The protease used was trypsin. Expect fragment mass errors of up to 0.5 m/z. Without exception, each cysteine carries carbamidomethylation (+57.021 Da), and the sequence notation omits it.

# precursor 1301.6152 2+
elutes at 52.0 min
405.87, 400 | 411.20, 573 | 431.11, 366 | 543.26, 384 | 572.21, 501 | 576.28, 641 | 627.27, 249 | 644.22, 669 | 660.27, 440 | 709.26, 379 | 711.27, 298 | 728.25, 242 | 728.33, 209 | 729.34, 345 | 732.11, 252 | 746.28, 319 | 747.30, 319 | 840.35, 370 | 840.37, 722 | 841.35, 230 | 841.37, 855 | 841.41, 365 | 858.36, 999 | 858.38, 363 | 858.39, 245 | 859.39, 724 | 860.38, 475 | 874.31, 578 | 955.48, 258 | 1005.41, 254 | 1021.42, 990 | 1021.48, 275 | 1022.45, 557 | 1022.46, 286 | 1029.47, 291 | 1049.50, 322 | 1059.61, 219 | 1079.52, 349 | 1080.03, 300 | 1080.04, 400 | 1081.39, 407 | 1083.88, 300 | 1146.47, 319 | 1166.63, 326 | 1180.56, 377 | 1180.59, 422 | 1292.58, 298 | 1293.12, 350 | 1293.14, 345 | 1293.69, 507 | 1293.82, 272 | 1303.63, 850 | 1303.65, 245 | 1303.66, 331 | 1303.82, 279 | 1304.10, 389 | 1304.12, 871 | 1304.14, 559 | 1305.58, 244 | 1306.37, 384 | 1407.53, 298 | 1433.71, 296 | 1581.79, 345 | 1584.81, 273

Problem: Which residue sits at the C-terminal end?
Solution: The residue is lysine (K).

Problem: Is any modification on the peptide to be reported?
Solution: None to report.

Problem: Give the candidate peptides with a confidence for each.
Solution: ENSDPTTIYPGFDPLNLTTDYTK
ID confidence: near certain
Next best: none found

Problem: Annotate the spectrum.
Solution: 411.20 (y3) | 543.26 (b5) | 627.27 (y5) | 644.22 (b6) | 711.27 (y6-NH3) | 728.33 (y6) | 840.37 (b8-H2O) | 841.37 (y7) | 858.36 (b8) | 955.48 (y8) | 1021.42 (b9) | 1079.52 (y19++) | 1292.58 (prec-H2O++) | 1305.58 (b12-NH3) | 1581.79 (y14)

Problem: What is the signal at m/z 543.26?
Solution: The annotation at m/z 543.26 is b5, which stands for the first 5 residues (ENSDP), charge 1+.

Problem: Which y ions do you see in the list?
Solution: y3, y5, y6, y7, y8, y14 and y19.